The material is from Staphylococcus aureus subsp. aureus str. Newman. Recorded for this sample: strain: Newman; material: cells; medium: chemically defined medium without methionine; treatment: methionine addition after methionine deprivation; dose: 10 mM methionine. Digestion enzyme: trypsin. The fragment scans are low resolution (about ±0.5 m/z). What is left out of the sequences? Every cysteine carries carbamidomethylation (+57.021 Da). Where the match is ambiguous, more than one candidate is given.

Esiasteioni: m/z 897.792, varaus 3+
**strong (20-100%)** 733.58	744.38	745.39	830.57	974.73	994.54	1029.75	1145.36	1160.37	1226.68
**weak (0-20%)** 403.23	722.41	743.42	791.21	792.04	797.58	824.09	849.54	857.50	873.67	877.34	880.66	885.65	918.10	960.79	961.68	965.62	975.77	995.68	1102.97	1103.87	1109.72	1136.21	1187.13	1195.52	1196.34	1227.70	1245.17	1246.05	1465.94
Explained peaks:
- 403.23: y3 +AFR[+10.0083]
- 744.38: y6 +PED
- 857.50: y7 +I
- 994.54: y8 +H
- 1109.72: y9 +D
- 1465.94: y12 +GK[+8.0142]Y
- 733.58: y12++
- 791.21: y13++ +D
- 961.68: y16++ +DIL
- 1029.75: y17++ +K[+8.0142]
- 1102.97: y18++ +F
- 1160.37: y19++ +N
- 1195.52: y20++ +A
- 797.58: y20+++
- 830.57: y21+++ +V
- 1226.68: b11
- 849.54: b15++
- 918.10: b16++ +H
- 974.73: b17++ +I
- 1145.36: b20++ +PED
- 965.62: b17-H2O++
- 1136.21: b20-H2O++
- 1245.17: y21++ or b22-H2O++
- 745.39: y6 M+1
- 995.68: y8 M+1
- 1227.70: b11 M+1
Peptide matches:
#1 TTVANFK[+8.0142]DILDGK[+8.0142]YDHIPEDAFR[+10.0083] [99%]
Mods: a heavy SILAC label on K7, a heavy SILAC label on K13 and a heavy SILAC label on R23
Chemical formula: C102[13C]18H181N23[15N]8O38
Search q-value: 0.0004
Neutral mass: 2690.354 Da
Order not fixed by the main ion series: D8-L10, G12-Y14, P18-D20, A21-R23